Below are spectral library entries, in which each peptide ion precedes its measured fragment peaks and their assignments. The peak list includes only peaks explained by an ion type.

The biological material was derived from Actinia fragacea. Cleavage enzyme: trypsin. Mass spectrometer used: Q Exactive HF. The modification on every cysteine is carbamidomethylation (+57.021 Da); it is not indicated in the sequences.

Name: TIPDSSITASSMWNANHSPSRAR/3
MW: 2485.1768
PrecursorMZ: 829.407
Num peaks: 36
104.053 6 immonium M
110.071 5 immonium H
175.119 13 y1
187.144 100 a2
197.128 6 b2-18
215.139 20 b2
246.155 7 y2
282.107 4 internal PDS-18
300.118 29 internal PDS
387.150 18 internal PDSS
454.228 7 y8-17^2+
500.233 9 internal PDSSI
583.272 8 b6-18
601.280 5 b6
757.356 7 y13^2+
758.023 14 y21^3+
758.361 28 y21^3+ 13C
792.367 4 y14-17^2+
800.880 21 y14^2+
836.398 16 y15^2+
877.916 4 y16-18^2+
886.919 47 y16^2+
943.455 8 y17^2+
986.974 7 y18^2+
995.516 3 y9
1030.499 17 y19^2+
1079.497 3 y20-17^2+
1088.003 7 y20^2+
1128.022 5 y21-17^2+
1136.532 19 y21^2+
1513.709 4 y13
1600.725 6 y14
1671.772 4 y15
1672.777 4 y15 13C
1772.824 4 y16
1773.842 5 y16 13C
Posterior probability: 90%

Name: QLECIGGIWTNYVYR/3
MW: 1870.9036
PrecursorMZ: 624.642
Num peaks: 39
101.071 5 a1
102.055 8 immonium E
133.043 10 immonium C(cam)
136.075 26 immonium Y
159.091 100 immonium W
175.119 17 y1
214.154 8 a2
216.098 4 internal TN
224.139 4 b2-18
225.123 4 b2-17
242.150 10 b2
274.120 4 internal CI
290.080 8 internal EC
321.155 7 y2-17
338.180 24 y2
354.165 3 b3-17
371.190 7 b3
403.163 5 internal LEC
414.213 4 internal GGIW
437.249 20 y3
492.731 6 y7-17^2+
501.245 7 y7^2+
513.210 8 b4-18
514.195 7 b4-17
531.221 11 b4
600.312 24 y4
644.304 4 b5
714.354 62 y5
730.354 4 a7
740.336 12 b7-18
758.344 12 b7
798.373 7 y6-17
815.402 74 y6
853.423 7 b8-18
854.411 10 b8-17
871.427 6 b8
983.469 9 y7-18
984.458 9 y7-17
1001.481 54 y7
Posterior probability: 99%